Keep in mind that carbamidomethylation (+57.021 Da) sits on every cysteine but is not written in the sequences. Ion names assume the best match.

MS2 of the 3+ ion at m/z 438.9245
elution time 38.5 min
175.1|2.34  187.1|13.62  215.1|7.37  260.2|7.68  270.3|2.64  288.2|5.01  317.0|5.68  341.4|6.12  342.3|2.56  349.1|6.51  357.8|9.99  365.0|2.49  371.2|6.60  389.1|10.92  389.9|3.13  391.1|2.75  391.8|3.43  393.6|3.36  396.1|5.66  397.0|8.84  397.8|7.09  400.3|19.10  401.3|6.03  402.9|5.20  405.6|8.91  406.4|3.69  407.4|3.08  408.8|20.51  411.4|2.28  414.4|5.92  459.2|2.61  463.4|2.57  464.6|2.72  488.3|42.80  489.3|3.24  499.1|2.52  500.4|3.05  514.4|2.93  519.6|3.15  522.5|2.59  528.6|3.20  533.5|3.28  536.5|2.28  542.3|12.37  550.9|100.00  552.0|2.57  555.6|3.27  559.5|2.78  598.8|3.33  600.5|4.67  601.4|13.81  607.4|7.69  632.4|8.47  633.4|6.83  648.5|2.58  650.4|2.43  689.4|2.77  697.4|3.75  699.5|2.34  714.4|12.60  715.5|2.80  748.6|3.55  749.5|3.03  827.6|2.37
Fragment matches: [(260.2, "y2+ +LK"), (389.1, "y3+ +E"), (488.3, "y4+ +V"), (601.4, "y5+ +I"), (550.9, "y9++"), (607.4, "y10++ +L"), (215.1, "b2+ +TL"), (714.4, "b6+"), (357.8, "b6++"), (827.6, "b7+ +I"), (371.2, "y3-H2O+"), (187.1, "a2+"), (405.6, "y10+++ or b7-H2O++"), (542.3, "y9-NH3++ or y9-H2O++"), (489.3, "y4+ isotope")]
Sequences that fit:
#1 TLKQENIVELK: high, 90%
Mods: none
Molecular formula: C58H103N15O19
Intensity explained: 54%
Order not fixed by the main ion series: K3-N6, L10-K11

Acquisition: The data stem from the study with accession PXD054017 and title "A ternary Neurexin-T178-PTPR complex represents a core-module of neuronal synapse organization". Organisms in this study: Mus musculus and Rattus norvegicus. Recorded for this sample: material: brain membrane fraction; treatment: affinity purification with anti-NRX1A; method: Orbitrap Elite, CID top10. The digestion used trypsin. The technique used to fragment the peptides was CID. Low-resolution MS/MS; allow 0.5 m/z on fragment masses.